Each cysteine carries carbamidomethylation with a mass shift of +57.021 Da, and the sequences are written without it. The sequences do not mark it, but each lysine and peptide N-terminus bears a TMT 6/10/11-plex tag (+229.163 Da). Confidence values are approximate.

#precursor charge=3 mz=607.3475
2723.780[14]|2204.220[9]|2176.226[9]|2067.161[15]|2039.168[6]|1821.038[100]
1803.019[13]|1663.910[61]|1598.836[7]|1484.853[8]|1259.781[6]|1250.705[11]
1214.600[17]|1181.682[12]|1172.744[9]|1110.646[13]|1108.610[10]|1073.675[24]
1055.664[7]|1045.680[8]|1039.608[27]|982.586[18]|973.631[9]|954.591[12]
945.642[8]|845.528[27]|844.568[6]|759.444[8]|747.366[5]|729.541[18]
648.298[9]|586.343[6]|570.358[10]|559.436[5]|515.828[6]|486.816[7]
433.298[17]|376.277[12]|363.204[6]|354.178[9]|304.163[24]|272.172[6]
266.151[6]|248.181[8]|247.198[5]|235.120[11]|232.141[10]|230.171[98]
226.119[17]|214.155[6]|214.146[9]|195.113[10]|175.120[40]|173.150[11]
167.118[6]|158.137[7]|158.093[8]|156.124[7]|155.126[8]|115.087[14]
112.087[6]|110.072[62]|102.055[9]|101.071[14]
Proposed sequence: KGLSQTVSQEER
Conf.: 0.99
Precursor mass error: +0.1 ppm | Explained intensity: 31% | Order taken from the database: K1-S4, Q9-E10
Fragment ions:
101.071  imm Q
102.055  imm E
112.087  imm R-NH3
158.093  y1-NH3
175.120  y1
230.171  tag ion
304.163  y2
486.816  b5 2+
559.436  a1
648.298  y5
729.541  a3
747.366  y6
844.568  b4
1045.680  a6
1055.664  b6-H2O
1073.675  b6
1172.744  b7
1259.781  b8

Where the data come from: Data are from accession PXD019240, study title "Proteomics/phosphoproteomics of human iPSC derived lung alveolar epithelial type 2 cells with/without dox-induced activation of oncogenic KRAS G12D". This sample is of Homo sapiens origin. Experimental condition: strain: iPSC line with NKX2-1 GFP and SFTPC tdTomato reporters; material: iPSC-derived alveolar epithelial type 2 cells; genotype: doxycycline-inducible KRAS G12D in AAVS1; extract: whole proteome; tmt mix: doxycycline vs vehicle. Cleaved with trypsin. Mass spectrometer used: Q Exactive HF-X. Where isotope peaks gave a fragment's charge, it was converted to its singly charged m/z.